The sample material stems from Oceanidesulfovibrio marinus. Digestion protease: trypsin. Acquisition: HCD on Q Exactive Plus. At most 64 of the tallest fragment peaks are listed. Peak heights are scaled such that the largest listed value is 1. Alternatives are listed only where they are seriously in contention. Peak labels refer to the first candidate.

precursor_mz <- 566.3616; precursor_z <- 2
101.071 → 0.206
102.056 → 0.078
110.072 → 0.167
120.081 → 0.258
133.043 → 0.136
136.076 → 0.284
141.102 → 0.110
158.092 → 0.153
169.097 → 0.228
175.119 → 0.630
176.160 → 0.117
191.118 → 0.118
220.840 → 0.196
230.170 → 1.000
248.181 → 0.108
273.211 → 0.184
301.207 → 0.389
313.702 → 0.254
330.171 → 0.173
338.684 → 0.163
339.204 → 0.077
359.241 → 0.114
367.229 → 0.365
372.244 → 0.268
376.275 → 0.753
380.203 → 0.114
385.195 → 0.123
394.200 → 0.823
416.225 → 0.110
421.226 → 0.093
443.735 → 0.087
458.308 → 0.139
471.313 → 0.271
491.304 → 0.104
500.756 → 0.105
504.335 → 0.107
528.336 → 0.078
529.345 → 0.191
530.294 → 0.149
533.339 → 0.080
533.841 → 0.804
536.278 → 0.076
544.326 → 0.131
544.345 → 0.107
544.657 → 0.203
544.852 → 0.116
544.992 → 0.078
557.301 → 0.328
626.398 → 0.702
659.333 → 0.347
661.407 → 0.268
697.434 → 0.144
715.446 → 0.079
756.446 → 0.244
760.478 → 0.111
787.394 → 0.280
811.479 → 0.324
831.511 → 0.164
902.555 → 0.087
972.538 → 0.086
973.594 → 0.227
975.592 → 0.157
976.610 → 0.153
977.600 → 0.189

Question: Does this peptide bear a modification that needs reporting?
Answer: Yes. What should be reported: a TMT 6/10/11-plex tag on the N-terminus and a TMT 6/10/11-plex tag on K7.

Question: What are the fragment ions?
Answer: whole tag (230.17), a1 (273.21), b1 (301.21), b2 (372.24), y1 (376.28), b3 (471.31), y2 (491.30), b4 (528.34), y4 (661.41), b6 (756.45), y5 (760.48), y6 (831.51)

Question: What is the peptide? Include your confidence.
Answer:
* [+229.1629]-AAVGIDK[+229.1629] - 99%